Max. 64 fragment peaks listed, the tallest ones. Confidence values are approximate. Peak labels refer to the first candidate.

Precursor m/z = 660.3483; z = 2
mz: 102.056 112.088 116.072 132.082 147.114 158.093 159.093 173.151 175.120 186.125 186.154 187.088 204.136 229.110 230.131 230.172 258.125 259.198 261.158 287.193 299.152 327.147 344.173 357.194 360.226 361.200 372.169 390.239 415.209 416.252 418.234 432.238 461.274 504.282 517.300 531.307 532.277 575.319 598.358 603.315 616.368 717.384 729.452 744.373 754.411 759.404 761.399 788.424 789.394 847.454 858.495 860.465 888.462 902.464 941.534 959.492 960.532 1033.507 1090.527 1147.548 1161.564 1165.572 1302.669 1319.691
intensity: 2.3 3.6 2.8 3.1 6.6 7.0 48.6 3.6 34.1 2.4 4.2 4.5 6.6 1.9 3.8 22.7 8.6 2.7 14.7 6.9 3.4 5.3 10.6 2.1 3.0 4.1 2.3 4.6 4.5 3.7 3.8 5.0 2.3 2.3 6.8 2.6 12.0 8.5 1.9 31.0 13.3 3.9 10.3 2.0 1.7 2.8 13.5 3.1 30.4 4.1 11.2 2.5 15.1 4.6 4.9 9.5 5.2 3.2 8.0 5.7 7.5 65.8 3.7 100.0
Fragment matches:
y1 +R	175.120
y2 +W	361.200
y3 +A	432.238
y4 +V	531.307
y5 +W	717.384
y6 +A	788.424
y7 +N	902.464
y8 +M	1033.507
b1 +[TMT6plex]-G	287.193
b2 +M	418.234
b3 +N	532.277
b4 +A	603.315
b5 +W	789.394
b6 +V	888.462
b7 +A	959.492
y1-NH3	158.093
y2-NH3	344.173
y3-NH3	415.209
a1	259.198
a2	390.239
a3	504.282
a4	575.319
a5	761.399
a6	860.465
prec	1319.691
internal AWV	357.194
internal NAW	372.169
imm. R-NH3	112.088
imm. W	159.093
cleaved tag	230.172
Shortlist:
* [TMT6plex]-GMNAWVAWR - very strong, 99%
PTMs: a TMT 6/10/11-plex tag on the N-terminus; Chemical formula: C58[13C]4H91N16[15N]O13S; Monoisotopic mass: 1318.6808 Da; Precursor error: +1.0 ppm; Share of listed intensity explained: 63%; Backbone bonds with an ion: 8 of 8; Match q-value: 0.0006

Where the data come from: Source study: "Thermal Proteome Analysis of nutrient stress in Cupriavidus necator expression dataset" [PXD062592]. Sample: Cupriavidus necator H16. Sample conditions: strain: H16; material: cells. Proteins were subjected to digestion with trypsin. MS/MS acquired on Q Exactive. Fragment m/z values are singly charged equivalents where a charge could be assigned, and as recorded otherwise.